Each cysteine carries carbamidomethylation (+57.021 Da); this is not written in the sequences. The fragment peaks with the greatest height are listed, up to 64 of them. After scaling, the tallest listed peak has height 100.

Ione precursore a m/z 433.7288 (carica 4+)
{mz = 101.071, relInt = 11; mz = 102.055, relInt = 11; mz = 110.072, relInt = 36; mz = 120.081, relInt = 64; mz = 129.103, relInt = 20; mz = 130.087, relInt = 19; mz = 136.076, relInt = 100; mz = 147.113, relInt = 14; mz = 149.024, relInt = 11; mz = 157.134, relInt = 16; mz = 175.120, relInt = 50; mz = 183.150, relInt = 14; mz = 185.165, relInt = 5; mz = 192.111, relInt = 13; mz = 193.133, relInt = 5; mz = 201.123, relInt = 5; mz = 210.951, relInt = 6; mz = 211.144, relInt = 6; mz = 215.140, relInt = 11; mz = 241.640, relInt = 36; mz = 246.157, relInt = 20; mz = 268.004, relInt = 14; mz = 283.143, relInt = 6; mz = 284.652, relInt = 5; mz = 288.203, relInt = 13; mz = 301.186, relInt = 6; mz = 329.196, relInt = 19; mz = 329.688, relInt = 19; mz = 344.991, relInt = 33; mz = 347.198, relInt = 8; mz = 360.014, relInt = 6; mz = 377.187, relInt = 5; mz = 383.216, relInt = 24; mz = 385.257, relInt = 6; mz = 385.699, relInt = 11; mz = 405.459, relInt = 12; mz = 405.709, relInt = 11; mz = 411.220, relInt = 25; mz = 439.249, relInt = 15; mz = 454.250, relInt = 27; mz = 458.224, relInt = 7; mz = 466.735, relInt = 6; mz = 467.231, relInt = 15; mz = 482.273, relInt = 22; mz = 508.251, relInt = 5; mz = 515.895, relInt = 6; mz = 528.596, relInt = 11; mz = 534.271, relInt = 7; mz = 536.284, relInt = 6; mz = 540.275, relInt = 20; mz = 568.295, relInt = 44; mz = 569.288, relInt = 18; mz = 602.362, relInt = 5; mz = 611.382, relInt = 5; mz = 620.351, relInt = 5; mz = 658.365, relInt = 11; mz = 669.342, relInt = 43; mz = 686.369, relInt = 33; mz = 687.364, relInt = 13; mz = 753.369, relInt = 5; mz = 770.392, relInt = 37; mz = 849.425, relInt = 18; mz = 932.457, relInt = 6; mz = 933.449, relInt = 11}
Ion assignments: 175.120 is y1, 246.157 is y2, 383.216 is y3, 192.111 is y3++, 454.250 is y4, 568.295 is y5, 284.652 is y5++, 669.342 is y6, 770.392 is y7, 385.699 is y7++, 933.449 is y8, 467.231 is y8++, 540.275 is y14+++, 405.459 is y14++++, 211.144 is b2, 753.369 is y7-NH3, 377.187 is y7-NH3++, 458.224 is y8-H2O++, 193.133 is b2-H2O, 183.150 is a2, 482.273 is internal PIRN(deam), 110.072 is imm(H), 120.081 is imm(F), 136.076 is imm(Y), 405.709 is y14++++ isotope
Peptide call: LPIRN(deam)GFYTTNAHAR
Certainty: 99%
Chemical formula: C77H118N24O22
Error: +0.5 ppm
From protein: N-acetylgalactosamine-6-sulfatase (GALNS, P34059)
Precursor neutral mass: 1730.886 Da

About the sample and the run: Sampled organism(s): Homo sapiens. Experimental condition: method: Q Exactive, LC-MS/MS. Proteolysis: trypsin. The fragmentation method was HCD.